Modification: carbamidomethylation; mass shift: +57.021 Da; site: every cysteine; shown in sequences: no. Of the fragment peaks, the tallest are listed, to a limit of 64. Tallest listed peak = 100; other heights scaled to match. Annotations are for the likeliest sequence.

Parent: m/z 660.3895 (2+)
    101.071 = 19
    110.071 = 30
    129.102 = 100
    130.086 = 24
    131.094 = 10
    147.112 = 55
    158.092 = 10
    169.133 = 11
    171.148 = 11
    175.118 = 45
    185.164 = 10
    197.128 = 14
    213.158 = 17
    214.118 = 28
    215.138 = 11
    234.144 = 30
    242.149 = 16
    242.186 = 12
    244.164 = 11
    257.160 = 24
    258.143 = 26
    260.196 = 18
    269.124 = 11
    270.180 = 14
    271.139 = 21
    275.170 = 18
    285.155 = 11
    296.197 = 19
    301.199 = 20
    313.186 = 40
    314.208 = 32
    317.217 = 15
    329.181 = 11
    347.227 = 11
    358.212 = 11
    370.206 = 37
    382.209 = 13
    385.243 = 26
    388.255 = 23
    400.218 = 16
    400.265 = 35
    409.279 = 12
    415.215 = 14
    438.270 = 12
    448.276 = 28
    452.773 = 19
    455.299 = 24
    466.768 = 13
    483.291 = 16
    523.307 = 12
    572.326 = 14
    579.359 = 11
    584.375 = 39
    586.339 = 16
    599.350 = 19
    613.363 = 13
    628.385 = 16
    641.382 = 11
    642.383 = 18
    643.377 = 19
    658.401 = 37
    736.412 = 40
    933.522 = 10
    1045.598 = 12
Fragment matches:
147.112: y1 +K
275.170: y2 +Q
388.255: y3 +L
584.375: y5 +PV
358.212: b3 +KTQ
599.350: b5 +QL
736.412: b6 +H
466.768: b8++ +PV
1045.598: b9 +L
523.307: b9++
129.102: y1-H2O
130.086: y1-NH3
257.160: y2-H2O
258.143: y2-NH3
370.206: internal-QQL
438.270: internal-PVLQ
101.071: immonium Q
110.071: immonium H
Possible identities:
1. KTQQLHPVLQK: 99%
Modified residues: none | Calculated mass: 1318.7721 Da | Precursor mass error: -5.8 ppm | Backbone bonds with an ion: 6 of 10 | From protein: Nuclear speckle splicing regulatory protein 1 (NSRP1, Q9H0G5) | Residues: 15-25

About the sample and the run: Sample organism: Homo sapiens. Conditions of this sample: run type: fraction series; strain: MHCC97H; material: cells; health: hepatocellular carcinoma; method: Q Exactive, data-dependent LC-MS/MS. Fragment ions were generated by HCD.